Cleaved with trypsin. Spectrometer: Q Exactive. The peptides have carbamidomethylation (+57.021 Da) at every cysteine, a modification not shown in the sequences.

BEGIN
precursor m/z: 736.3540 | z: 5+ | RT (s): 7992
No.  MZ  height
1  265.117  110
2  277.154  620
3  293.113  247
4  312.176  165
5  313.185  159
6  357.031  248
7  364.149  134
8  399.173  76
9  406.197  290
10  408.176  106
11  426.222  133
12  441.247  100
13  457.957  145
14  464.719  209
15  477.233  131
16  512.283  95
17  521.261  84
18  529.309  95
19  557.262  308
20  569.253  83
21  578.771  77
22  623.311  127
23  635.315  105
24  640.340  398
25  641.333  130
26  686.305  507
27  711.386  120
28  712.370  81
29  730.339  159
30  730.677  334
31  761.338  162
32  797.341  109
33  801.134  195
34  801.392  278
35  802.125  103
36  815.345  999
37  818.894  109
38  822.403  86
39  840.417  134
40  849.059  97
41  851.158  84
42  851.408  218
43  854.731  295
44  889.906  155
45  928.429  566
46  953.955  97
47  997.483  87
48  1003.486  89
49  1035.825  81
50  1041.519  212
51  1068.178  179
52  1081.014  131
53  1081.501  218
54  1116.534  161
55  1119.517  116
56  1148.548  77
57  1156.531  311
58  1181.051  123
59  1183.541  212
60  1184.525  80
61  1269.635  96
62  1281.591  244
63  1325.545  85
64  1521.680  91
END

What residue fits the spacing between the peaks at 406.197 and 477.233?
The residue matching the gap of 71.036 is alanine (A), residue mass 71.037.

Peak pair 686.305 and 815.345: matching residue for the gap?
gap=129.040; residue=glutamate (E); residue mass=129.043

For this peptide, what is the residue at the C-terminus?
Arginine, written R.

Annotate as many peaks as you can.
312.176 -> y2; 426.222 -> y3; 557.262 -> y4; 686.305 -> y5; 815.345 -> y6; 408.176 -> y6++; 928.429 -> y7; 464.719 -> y7++; 1041.519 -> y8; 521.261 -> y8++; 1156.531 -> y9; 578.771 -> y9++; 1269.635 -> y10; 635.315 -> y10++; 889.906 -> y14++; 953.955 -> y15++; 1183.541 -> y19++; 1281.591 -> y21++; 854.731 -> y21+++; 277.154 -> b2; 406.197 -> b3; 477.233 -> b4; 797.341 -> y6-H2O; 399.173 -> y6-H2O++; 712.370 -> b13-H2O++; 265.117 -> int. YE-CO; 293.113 -> int. YE; 313.185 -> int. PSK; 364.149 -> int. YEA; 441.247 -> int. PSKQ; 512.283 -> int. PSKQA; 569.253 -> int. PVENE; 640.340 -> int. PSKQAQ

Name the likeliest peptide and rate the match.
IYEAPSKQAQPVENESKFCAMLDLLEEMNHR
Confidence in the match: high

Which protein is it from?
Uncharacterized protein (ECC02_006179, A0A7J6Y3S5, Trypanosoma cruzi), residues 154 to 184 (shared; other genes: 2).

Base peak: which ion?
The ion y6 gives the peak at m/z 815.345; it corresponds to the last 6 residues (EEMNHR), charge 1+.

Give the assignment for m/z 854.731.
Assignment for m/z 854.731: y21+++, i.e. the last 21 residues (PVENESKFCAMLDLLEEMNHR), charge 3+.